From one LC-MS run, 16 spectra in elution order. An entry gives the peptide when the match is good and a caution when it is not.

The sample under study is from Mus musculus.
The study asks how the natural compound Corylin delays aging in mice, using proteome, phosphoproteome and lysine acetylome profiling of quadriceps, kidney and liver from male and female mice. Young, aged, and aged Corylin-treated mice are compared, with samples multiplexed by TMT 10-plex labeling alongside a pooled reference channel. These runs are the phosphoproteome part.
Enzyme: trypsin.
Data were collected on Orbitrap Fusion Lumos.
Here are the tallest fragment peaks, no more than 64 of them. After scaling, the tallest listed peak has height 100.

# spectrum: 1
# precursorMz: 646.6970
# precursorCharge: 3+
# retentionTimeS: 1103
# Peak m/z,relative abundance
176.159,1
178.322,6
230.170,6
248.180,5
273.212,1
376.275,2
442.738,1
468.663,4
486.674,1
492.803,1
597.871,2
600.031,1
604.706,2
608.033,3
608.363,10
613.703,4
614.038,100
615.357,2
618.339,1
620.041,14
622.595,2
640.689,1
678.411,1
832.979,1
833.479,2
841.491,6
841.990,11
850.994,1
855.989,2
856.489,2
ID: (tmt)-S(ph)VSK(tmt)EREHAK(tmt) [very low, 30%]; (tmt)-SVS(ph)K(tmt)EREHAK(tmt) [very low, 30%]; other [low, 40%]
These differ only in where the modification sits.
Ion assignments for the leading candidate: 376.275 = y1+, 678.411 = y7++, 614.038 = p-H3PO4+++, 640.689 = p-H2O+++, 230.170 = tag ion

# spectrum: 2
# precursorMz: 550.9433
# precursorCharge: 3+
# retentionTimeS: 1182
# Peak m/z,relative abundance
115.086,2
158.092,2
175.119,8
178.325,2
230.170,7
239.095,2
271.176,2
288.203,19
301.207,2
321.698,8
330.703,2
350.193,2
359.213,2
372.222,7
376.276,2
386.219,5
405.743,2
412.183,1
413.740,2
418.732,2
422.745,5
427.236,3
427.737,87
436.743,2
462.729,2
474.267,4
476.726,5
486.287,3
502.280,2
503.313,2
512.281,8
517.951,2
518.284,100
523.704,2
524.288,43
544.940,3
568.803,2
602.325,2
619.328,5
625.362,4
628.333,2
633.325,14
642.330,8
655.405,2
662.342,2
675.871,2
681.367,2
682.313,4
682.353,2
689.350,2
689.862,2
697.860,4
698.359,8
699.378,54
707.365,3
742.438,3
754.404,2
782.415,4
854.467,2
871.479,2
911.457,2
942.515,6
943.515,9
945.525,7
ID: (tmt)-AAGGRET(ph)PQGELR [high, 99%]
Modifications: a TMT 6/10/11-plex tag on the N-terminus and phosphorylation on T7
Bonds covered: 9 of 12
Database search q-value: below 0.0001
Stretches of unproven order: A2-G4, G10-E11
Ion assignments: 175.119 = y1+, 288.203 = y2+, 474.267 = y4+, 602.325 = y5+, 699.378 = y6+, 350.193 = y6++, 301.207 = b1+, 486.287 = b4+, 321.698 = b5++, 386.219 = b6++, 476.726 = b7++, 682.313 = b11++, 158.092 = y1-NH3+, 271.176 = y2-NH3+, 681.367 = y6-H2O+, 682.353 = y6-NH3+, 782.415 = y7-H3PO4+, 911.457 = y8-H3PO4+, 625.362 = b5-NH3+, 754.404 = b6-NH3+, 854.467 = b7-H3PO4+, 427.737 = b7-H3PO4++, 568.803 = b10-H3PO4++, 633.325 = b11-H3PO4++, 689.862 = b12-H3PO4++, 518.284 = p-H3PO4+++, 544.940 = p-H2O+++, 412.183 = int. PQGE, 230.170 = tag ion

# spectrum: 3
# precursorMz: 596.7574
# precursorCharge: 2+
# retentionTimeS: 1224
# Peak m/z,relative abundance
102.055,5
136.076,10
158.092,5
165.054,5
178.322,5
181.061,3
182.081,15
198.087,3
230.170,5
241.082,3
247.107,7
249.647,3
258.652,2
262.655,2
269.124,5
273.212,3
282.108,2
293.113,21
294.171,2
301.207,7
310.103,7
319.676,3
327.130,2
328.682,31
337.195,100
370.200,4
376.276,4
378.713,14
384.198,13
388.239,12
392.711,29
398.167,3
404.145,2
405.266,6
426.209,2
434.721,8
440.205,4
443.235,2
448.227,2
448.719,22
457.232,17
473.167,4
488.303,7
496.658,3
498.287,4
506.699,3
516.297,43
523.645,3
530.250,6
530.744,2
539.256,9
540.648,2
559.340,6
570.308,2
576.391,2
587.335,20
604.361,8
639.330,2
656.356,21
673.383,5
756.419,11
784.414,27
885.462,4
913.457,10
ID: (tmt)-ASQAS(ph)QEY [high, 99%]
Modifications: a TMT 6/10/11-plex tag on the N-terminus and phosphorylation on S5
Bonds covered: 5 of 7
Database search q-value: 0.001
Taxon: Mus musculus
Stretches of unproven order: S5-E7
Ion assignments: 182.081 = y1+, 301.207 = b1+, 388.239 = b2+, 516.297 = b3+, 587.335 = b4+, 293.113 = y2-H2O+, 498.287 = b3-H2O+, 570.308 = b4-NH3+, 656.356 = b5-H3PO4+, 784.414 = b6-H3PO4+, 913.457 = b7-H3PO4+, 273.212 = a1+, 488.303 = a3+, 559.340 = a4+, 102.055 = E immonium, 136.076 = Y immonium, 230.170 = tag ion

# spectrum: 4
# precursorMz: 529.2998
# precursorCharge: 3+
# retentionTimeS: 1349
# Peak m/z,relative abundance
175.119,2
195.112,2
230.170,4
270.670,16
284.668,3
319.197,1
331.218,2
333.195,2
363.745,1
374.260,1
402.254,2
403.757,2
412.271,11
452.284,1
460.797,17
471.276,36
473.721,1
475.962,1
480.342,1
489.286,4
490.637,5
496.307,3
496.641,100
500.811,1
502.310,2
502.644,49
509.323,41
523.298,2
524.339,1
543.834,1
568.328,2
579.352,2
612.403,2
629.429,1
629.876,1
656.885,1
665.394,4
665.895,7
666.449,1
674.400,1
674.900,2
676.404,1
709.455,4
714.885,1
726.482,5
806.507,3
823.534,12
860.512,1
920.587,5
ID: (tmt)-TAS(ph)PPPPPK(tmt)R [high, 99%]
Modifications: a TMT 6/10/11-plex tag on the N-terminus, phosphorylation on S3 and a TMT 6/10/11-plex tag on K9
Bonds covered: 8 of 9
Taxon: Mus musculus
Stretches of unproven order: P8-K9
Ion assignments: 175.119 = y1+, 629.429 = y3+, 726.482 = y4+, 363.745 = y4++, 823.534 = y5+, 412.271 = y5++, 920.587 = y6+, 460.797 = y6++, 509.323 = y7++, 331.218 = b1+, 402.254 = b2+, 612.403 = y3-NH3+, 709.455 = y4-NH3+, 806.507 = y5-NH3+, 403.757 = y5-NH3++, 452.284 = y6-NH3++, 500.811 = y7-NH3++, 543.834 = y8-H3PO4++, 579.352 = y9-H3PO4++, 471.276 = b3-H3PO4+, 568.328 = b4-H3PO4+, 374.260 = a2+, 496.641 = p-H3PO4+++, 523.298 = p-H2O+++, 195.112 = int. PP, 230.170 = tag ion

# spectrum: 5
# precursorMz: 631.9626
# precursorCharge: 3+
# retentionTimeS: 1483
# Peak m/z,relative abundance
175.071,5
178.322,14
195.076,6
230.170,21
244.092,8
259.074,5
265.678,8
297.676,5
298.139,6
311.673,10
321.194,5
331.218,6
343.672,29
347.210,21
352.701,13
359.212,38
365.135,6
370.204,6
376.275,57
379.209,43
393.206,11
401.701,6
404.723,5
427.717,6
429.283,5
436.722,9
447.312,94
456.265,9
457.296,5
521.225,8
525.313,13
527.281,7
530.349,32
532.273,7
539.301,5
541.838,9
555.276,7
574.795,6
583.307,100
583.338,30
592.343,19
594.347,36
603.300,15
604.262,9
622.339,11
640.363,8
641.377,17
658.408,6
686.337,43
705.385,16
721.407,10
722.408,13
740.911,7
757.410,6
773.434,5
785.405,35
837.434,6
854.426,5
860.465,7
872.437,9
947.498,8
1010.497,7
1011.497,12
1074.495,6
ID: (tmt)-EPM(ox)T(ph)VSSDQM(ox)AK(tmt) [high, 99%]
Modifications: a TMT 6/10/11-plex tag on the N-terminus, oxidation on M3, phosphorylation on T4, oxidation on M10 and a TMT 6/10/11-plex tag on K12
Bonds covered: 9 of 11
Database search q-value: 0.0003
Taxon: Mus musculus
Stretches of unproven order: T4-V5
Ion assignments: 376.275 = y1+, 447.312 = y2+, 594.347 = y3+, 297.676 = y3++, 722.408 = y4+, 837.434 = y5+, 1011.497 = y7+, 359.212 = b1+, 456.265 = b2+, 603.300 = b3+, 530.349 = y3-CH4SO+, 265.678 = y3-CH4SO++, 658.408 = y4-CH4SO+, 705.385 = y4-NH3+, 773.434 = y5-CH4SO+, 860.465 = y6-CH4SO+, 947.498 = y7-CH4SO+, 539.301 = b3-CH4SO+, 686.337 = b4-H3PO4+, 785.405 = b5-H3PO4+, 872.437 = b6-H3PO4+, 1074.495 = b8-H3PO4+, 331.218 = a1+, 230.170 = tag ion

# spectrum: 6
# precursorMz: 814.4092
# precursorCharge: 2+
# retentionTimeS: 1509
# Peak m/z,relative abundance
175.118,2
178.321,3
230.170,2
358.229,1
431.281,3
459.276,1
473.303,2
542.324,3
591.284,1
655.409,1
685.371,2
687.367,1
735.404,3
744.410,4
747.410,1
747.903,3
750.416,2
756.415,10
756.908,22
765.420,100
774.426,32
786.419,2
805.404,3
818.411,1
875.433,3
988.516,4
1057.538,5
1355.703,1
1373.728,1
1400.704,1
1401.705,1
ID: (tmt)-SRS(ph)LGGAVGSASGGR [fairly high, 90%]
Modifications: a TMT 6/10/11-plex tag on the N-terminus and phosphorylation on S3
Bonds covered: 6 of 14
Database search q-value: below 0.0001
Taxon: Mus musculus
Stretches of unproven order: S1-R2, G6-V8, G9-G14
Ion assignments: 175.118 = y1+, 591.284 = y7+, 818.411 = y10+, 875.433 = y11+, 988.516 = y12+, 473.303 = b2+, 1057.538 = y13-H3PO4+, 542.324 = b3-H3PO4+, 655.409 = b4-H3PO4+, 765.420 = p-H3PO4++, 805.404 = p-H2O++, 230.170 = tag ion

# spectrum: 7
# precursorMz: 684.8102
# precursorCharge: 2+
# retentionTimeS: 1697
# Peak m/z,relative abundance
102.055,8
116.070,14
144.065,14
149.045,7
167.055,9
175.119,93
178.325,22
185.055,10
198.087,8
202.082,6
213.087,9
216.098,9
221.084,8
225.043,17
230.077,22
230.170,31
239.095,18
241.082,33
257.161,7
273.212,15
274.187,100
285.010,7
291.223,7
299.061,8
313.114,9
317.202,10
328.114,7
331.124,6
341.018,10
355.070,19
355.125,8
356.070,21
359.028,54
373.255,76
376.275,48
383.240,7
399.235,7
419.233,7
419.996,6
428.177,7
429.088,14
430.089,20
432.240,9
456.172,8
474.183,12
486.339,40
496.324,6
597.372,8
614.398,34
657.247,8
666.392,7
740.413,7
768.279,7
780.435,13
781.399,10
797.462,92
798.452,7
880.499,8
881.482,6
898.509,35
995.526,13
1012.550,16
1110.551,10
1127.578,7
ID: (ac)-TDNTNS(ph)QLVVR [high, 99%]
Modifications: acetylation on the N-terminus and phosphorylation on S6
Bonds covered: 8 of 10
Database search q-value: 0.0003
Taxon: Mus musculus
Stretches of unproven order: D2-T4
Ion assignments: 175.119 = y1+, 274.187 = y2+, 373.255 = y3+, 486.339 = y4+, 614.398 = y5+, 781.399 = y6+, 144.065 = b1+, 474.183 = b4+, 257.161 = y2-NH3+, 597.372 = y5-NH3+, 797.462 = y7-H3PO4+, 399.235 = y7-H3PO4++, 898.509 = y8-H3PO4+, 1012.550 = y9-H3PO4+, 1127.578 = y10-H3PO4+, 241.082 = b2-H2O+, 355.125 = b3-H2O+, 456.172 = b4-H2O+, 657.247 = b6-H3PO4+, 116.070 = a1+, 198.087 = int. NT-H2O, 202.082 = int. DN-CO, 216.098 = int. NT, 230.077 = int. DN, 313.114 = int. DNT-H2O, 331.124 = int. DNT

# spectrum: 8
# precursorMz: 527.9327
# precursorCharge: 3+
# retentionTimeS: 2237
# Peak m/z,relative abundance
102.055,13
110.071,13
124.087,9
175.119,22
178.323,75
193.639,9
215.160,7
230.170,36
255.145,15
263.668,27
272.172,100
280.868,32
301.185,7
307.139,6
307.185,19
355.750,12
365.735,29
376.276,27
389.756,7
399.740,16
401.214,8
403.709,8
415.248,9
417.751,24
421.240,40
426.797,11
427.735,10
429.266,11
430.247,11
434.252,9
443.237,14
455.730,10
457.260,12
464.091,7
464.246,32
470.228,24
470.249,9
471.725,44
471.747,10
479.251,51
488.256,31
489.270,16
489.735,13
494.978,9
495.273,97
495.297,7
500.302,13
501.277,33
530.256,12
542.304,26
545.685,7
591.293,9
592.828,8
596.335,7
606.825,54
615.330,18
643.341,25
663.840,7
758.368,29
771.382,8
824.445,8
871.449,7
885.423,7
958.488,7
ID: (tmt)-RAS(ph)SLDLEEPR [fairly high, 95%]
Modifications: a TMT 6/10/11-plex tag on the N-terminus and phosphorylation on S3
Bonds covered: 9 of 10
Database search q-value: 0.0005
Taxon: Mus musculus
Stretches of unproven order: A2-S3
Ion assignments: 175.119 = y1+, 272.172 = y2+, 401.214 = y3+, 530.256 = y4+, 643.341 = y5+, 758.368 = y6+, 871.449 = y7+, 958.488 = y8+, 193.639 = b1++, 470.228 = b6++, 591.293 = b8++, 255.145 = y2-NH3+, 263.668 = b3-H3PO4++, 307.185 = b4-H3PO4++, 403.709 = b5-H2O++, 421.240 = b6-H3PO4++, 542.304 = b8-H3PO4++, 606.825 = b9-H3PO4++, 495.273 = p-H3PO4+++, 102.055 = E immonium, 230.170 = tag ion

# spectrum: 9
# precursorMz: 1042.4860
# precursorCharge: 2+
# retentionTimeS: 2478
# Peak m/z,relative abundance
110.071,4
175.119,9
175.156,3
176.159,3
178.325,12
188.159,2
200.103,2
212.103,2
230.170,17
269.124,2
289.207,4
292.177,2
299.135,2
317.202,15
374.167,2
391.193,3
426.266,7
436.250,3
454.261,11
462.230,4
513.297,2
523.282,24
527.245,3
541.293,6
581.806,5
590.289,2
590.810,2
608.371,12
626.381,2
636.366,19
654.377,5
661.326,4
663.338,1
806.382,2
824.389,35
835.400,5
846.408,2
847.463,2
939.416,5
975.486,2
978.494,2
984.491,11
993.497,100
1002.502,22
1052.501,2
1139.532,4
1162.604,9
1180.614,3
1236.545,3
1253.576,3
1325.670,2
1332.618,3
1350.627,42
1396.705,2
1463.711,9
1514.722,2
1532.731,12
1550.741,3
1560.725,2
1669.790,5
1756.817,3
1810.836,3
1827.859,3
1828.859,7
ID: (tmt)-SHS(ph)LPNSLDYAQASER [high, 99%]
Modifications: a TMT 6/10/11-plex tag on the N-terminus and phosphorylation on S3
Bonds covered: 14 of 15
Taxon: Mus musculus
Stretches of unproven order: S14-E15
Ion assignments: 175.119 = y1+, 391.193 = y3+, 462.230 = y4+, 590.289 = y5+, 661.326 = y6+, 824.389 = y7+, 939.416 = y8+, 1052.501 = y9+, 1139.532 = y10+, 1253.576 = y11+, 1350.627 = y12+, 1463.711 = y13+, 317.202 = b1+, 454.261 = b2+, 374.167 = y3-NH3+, 806.382 = y7-H2O+, 1236.545 = y11-NH3+, 1332.618 = y12-H2O+, 1532.731 = y14-H3PO4+, 1669.790 = y15-H3PO4+, 835.400 = y15-H3PO4++, 436.250 = b2-H2O+, 523.282 = b3-H3PO4+, 636.366 = b4-H3PO4+, 847.463 = b6-H3PO4+, 1162.604 = b9-H3PO4+, 581.806 = b9-H3PO4++, 1325.670 = b10-H3PO4+, 663.338 = b10-H3PO4++, 1396.705 = b11-H3PO4+, 289.207 = a1+, 426.266 = a2+, 993.497 = p-H3PO4++, 200.103 = int. AQ, 212.103 = int. PN, 299.135 = int. PNS, 527.245 = int. PNSLD, 110.071 = H immonium, 230.170 = tag ion

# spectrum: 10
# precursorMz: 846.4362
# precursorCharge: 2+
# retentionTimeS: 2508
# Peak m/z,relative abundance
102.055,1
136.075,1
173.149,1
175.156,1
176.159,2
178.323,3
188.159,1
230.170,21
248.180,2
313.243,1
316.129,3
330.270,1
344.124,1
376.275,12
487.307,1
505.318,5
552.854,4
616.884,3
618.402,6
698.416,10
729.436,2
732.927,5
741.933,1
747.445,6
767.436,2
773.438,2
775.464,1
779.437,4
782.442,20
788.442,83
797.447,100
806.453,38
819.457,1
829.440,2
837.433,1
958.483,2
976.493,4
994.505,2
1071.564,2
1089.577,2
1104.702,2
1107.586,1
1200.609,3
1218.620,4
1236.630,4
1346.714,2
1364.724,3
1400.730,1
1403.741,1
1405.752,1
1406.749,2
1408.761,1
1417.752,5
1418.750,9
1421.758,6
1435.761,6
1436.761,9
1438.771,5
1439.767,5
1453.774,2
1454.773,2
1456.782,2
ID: (ac)-S(ph)SYQK(tmt)ELEK(tmt) [low, 55%]; (ac)-SS(ph)YQK(tmt)ELEK(tmt) [low, 40%]
These differ only in where the modification sits.
Taxon: Mus musculus
Ion assignments for the leading candidate: 376.275 = y1+, 505.318 = y2+, 618.402 = y3+, 747.445 = y4+, 1104.702 = y5+, 552.854 = y5++, 616.884 = y6++, 698.416 = y7++, 741.933 = y8++, 487.307 = y2-H2O+, 729.436 = y4-H2O+, 732.927 = y8-H2O++, 976.493 = b6-H3PO4+, 1089.577 = b7-H3PO4+, 1218.620 = b8-H3PO4+, 797.447 = p-H3PO4++, 837.433 = p-H2O++, 102.055 = E immonium, 136.075 = Y immonium, 230.170 = tag ion

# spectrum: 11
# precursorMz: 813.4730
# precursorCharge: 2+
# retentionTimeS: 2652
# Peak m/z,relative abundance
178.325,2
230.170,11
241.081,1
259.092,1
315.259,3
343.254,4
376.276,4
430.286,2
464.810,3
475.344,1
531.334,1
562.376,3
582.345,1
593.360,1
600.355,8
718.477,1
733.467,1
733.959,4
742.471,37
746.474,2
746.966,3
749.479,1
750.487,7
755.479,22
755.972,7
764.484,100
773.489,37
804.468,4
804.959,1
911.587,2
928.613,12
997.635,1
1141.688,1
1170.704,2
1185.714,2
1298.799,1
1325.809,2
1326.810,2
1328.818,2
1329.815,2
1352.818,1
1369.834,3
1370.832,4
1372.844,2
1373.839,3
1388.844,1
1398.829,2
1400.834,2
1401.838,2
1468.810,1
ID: (tmt)-ISTS(ph)PIRSVK(tmt) [high, 98%]
Modifications: a TMT 6/10/11-plex tag on the N-terminus, phosphorylation on S4 and a TMT 6/10/11-plex tag on K10
Bonds covered: 8 of 9
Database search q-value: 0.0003
Taxon: Mus musculus
Stretches of unproven order: P5-I6
Ion assignments: 376.276 = y1+, 475.344 = y2+, 562.376 = y3+, 718.477 = y4+, 928.613 = y6+, 464.810 = y6++, 343.254 = b1+, 430.286 = b2+, 531.334 = b3+, 911.587 = y6-NH3+, 997.635 = y7-H3PO4+, 1185.714 = y9-H3PO4+, 593.360 = y9-H3PO4++, 600.355 = b4-H3PO4+, 315.259 = a1+, 764.484 = p-H3PO4++, 804.468 = p-H2O++, 804.959 = p-NH3++, 230.170 = tag ion

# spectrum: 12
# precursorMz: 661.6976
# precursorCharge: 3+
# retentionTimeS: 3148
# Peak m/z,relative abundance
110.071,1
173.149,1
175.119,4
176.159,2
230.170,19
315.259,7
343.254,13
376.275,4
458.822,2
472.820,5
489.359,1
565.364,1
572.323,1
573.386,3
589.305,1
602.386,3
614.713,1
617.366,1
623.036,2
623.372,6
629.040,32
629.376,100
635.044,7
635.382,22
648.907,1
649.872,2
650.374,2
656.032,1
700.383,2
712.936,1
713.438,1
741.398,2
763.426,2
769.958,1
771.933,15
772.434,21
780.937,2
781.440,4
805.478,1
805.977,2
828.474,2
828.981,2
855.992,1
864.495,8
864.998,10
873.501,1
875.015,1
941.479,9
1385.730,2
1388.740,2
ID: (tmt)-LPFK(tmt)PSVS(ph)QNATR [medium, 65%]; (tmt)-LPFK(tmt)PS(ph)VSQNATR [very low, 35%]
These differ only in where the modification sits.
Taxon: Mus musculus
Ion assignments for the leading candidate: 175.119 = y1+, 589.305 = y5+, 343.254 = b1+, 472.820 = b4++, 941.479 = y9-H3PO4+, 649.872 = y10-H3PO4++, 771.933 = y12-H3PO4++, 648.907 = b8-H3PO4++, 712.936 = b9-H3PO4++, 769.958 = b10-H3PO4++, 805.478 = b11-H3PO4++, 855.992 = b12-H3PO4++, 315.259 = a1+, 629.040 = p-H3PO4+++, 656.032 = p-NH3+++, 602.386 = int. PFK(tmt), 230.170 = tag ion, 650.374 = y10-H3PO4++ isotope, 713.438 = b9-H3PO4++ isotope, 772.434 = y12-H3PO4++ isotope, 805.977 = b11-H3PO4++ isotope

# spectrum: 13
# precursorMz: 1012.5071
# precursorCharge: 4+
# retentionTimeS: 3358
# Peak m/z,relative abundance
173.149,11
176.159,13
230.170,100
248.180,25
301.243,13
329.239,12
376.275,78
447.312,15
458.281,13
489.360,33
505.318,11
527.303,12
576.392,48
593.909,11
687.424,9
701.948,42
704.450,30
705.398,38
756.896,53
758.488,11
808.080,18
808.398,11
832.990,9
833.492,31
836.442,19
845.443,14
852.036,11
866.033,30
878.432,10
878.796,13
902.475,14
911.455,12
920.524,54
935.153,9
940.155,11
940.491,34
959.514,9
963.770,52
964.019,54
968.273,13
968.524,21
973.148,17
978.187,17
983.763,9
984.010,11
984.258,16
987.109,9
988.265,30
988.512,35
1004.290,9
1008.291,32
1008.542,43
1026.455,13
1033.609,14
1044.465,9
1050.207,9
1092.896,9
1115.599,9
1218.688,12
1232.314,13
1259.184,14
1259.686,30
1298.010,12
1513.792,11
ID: (tmt)-VES(ph)EES(ph)GDEEGK(tmt)K(tmt)HGGGGIVANLSEQSLK(tmt) [fairly high, 90%]
Modifications: a TMT 6/10/11-plex tag on the N-terminus, phosphorylation on S3, phosphorylation on S6, a TMT 6/10/11-plex tag on K12, a TMT 6/10/11-plex tag on K13 and a TMT 6/10/11-plex tag on K29
Bonds covered: 10 of 28
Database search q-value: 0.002
Taxon: Mus musculus
Stretches of unproven order: S3-V20, A21-N22
Ion assignments: 376.275 = y1+, 489.360 = y2+, 576.392 = y3+, 704.450 = y4+, 833.492 = y5+, 920.524 = y6+, 1033.609 = y7+, 1218.688 = y9+, 329.239 = b1+, 458.281 = b2+, 687.424 = y4-NH3+, 527.303 = b3-H3PO4+, 301.243 = a1+, 230.170 = tag ion

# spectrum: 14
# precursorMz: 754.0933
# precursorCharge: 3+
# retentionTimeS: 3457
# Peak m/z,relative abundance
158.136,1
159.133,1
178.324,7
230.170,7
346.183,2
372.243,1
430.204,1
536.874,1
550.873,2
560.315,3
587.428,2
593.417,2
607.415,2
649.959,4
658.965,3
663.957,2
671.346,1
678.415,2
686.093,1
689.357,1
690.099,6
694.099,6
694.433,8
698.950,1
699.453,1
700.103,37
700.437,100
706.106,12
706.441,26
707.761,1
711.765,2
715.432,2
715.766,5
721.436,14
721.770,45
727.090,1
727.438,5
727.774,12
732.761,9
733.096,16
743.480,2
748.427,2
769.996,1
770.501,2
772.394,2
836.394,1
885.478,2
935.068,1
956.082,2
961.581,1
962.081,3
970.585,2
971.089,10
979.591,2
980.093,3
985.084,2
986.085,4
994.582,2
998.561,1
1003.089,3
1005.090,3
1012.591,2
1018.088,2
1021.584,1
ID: (tmt)-K(tmt)SS(ph)K(tmt)LIM(ox)ELTGGGR [low, 50%]; (tmt)-K(tmt)S(ph)SK(tmt)LIM(ox)ELTGGGR [low, 40%]
These differ only in where the modification sits.
Taxon: Mus musculus
Ion assignments for the leading candidate: 346.183 = y4+, 560.315 = y6+, 689.357 = y7+, 836.394 = y8+, 587.428 = b1+, 430.204 = y5-NH3+, 671.346 = y7-H2O+, 772.394 = y8-CH4SO+, 885.478 = y9-CH4SO+, 998.561 = y10-CH4SO+, 743.480 = b3-H3PO4+, 372.243 = b3-H3PO4++, 550.873 = b4-H3PO4++, 607.415 = b5-H3PO4++, 663.957 = b6-H3PO4++, 721.436 = p-H3PO4+++, 732.761 = p-CH4SO+++, 230.170 = tag ion, 733.096 = p-CH4SO+++ isotope

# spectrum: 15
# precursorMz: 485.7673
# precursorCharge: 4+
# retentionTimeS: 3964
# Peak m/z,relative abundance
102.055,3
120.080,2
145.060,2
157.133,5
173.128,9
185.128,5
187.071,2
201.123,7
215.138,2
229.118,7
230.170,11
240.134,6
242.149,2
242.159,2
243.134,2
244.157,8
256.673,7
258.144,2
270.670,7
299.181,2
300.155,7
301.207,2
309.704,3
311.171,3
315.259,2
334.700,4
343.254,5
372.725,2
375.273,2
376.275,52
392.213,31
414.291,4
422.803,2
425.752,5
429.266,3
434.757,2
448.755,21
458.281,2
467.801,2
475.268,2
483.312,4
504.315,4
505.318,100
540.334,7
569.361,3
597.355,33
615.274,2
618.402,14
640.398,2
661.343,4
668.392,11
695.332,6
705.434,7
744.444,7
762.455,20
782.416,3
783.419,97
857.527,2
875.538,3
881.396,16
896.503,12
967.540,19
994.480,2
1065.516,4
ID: (tmt)-LAS(ph)GGADLALGSIEK(tmt) [high, 99%]
Modifications: a TMT 6/10/11-plex tag on the N-terminus, phosphorylation on S3 and a TMT 6/10/11-plex tag on K15
Bonds covered: 11 of 14
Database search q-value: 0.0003
Taxon: Mus musculus
Stretches of unproven order: S3-G5, A6-D7
Ion assignments: 376.275 = y1+, 505.318 = y2+, 618.402 = y3+, 309.704 = y3++, 705.434 = y4+, 762.455 = y5+, 875.538 = y6+, 343.254 = b1+, 414.291 = b2+, 695.332 = b5+, 881.396 = b7+, 994.480 = b8+, 1065.516 = b9+, 244.157 = y2-H2O++, 744.444 = y5-H2O+, 372.725 = y5-H2O++, 857.527 = y6-H2O+, 429.266 = y6-H2O++, 483.312 = b3-H3PO4+, 540.334 = b4-H3PO4+, 597.355 = b5-H3PO4+, 668.392 = b6-H3PO4+, 783.419 = b7-H3PO4+, 896.503 = b8-H3PO4+, 967.540 = b9-H3PO4+, 315.259 = a1+, 145.060 = int. GS, 157.133 = int. LA-CO, 173.128 = int. SI-CO, 185.128 = int. LA, 187.071 = int. AD, 201.123 = int. SI, 215.138 = int. IE-CO, 229.118 = int. DL, 240.134 = int. LGS-H2O, 242.149 = int. ALG, 243.134 = int. IE, 258.144 = int. LGS, 300.155 = int. ADL, 102.055 = E immonium, 230.170 = tag ion

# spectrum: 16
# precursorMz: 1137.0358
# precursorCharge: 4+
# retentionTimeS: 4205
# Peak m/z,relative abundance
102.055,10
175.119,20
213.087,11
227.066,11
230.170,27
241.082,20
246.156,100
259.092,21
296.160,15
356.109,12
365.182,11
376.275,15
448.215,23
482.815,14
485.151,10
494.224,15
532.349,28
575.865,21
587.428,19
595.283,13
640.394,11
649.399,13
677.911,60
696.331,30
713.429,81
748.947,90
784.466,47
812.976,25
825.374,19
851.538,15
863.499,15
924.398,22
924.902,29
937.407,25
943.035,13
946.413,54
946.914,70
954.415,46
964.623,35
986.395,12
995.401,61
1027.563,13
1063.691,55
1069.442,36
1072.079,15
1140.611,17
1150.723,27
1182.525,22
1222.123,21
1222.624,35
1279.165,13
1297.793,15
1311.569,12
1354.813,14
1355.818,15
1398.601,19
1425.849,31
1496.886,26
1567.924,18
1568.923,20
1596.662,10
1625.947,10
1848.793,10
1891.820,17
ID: (tmt)-K(tmt)YTLVSFGAAAGTGTEEEDGIPPTS(ph)ESELDEETFSDAR [fairly high, 85%]; (tmt)-K(tmt)YTLVSFGAAAGTGTEEEDGIPPT(ph)SESELDEETFSDAR [very low, 10%]
These differ only in where the modification sits.
Modifications: a TMT 6/10/11-plex tag on the N-terminus, a TMT 6/10/11-plex tag on K1 and phosphorylation on S25
Bonds covered: 25 of 37
Taxon: Mus musculus
Stretches of unproven order: Y2-T3, G14-G20, P22-E26, S35-D36
Ion assignments for the leading candidate: 175.119 = y1+, 246.156 = y2+, 448.215 = y4+, 595.283 = y5+, 696.331 = y6+, 825.374 = y7+, 954.415 = y8+, 1069.442 = y9+, 1182.525 = y10+, 1311.569 = y11+, 1398.601 = y12+, 995.401 = y17++, 924.398 = y35++++, 587.428 = b1+, 851.538 = b3+, 964.623 = b4+, 482.815 = b4++, 1063.691 = b5+, 532.349 = b5++, 1150.723 = b6+, 575.865 = b6++, 1297.793 = b7+, 649.399 = b7++, 1354.813 = b8+, 677.911 = b8++, 1425.849 = b9+, 713.429 = b9++, 1496.886 = b10+, 748.947 = b10++, 1567.924 = b11+, 784.466 = b11++, 812.976 = b12++, 863.499 = b13++, 1222.123 = b20++, 1596.662 = y14-H3PO4+, 1891.820 = y17-H3PO4+, 946.413 = y17-H3PO4++, 986.395 = y17-H2O++, 640.394 = b7-H2O++, 241.082 = int. EE-H2O, 259.092 = int. EE, 296.160 = int. PPT, 102.055 = E immonium, 230.170 = tag ion, 946.914 = y17-H3PO4++ isotope, 1222.624 = b20++ isotope, 1355.818 = b8+ isotope, 1568.923 = b11+ isotope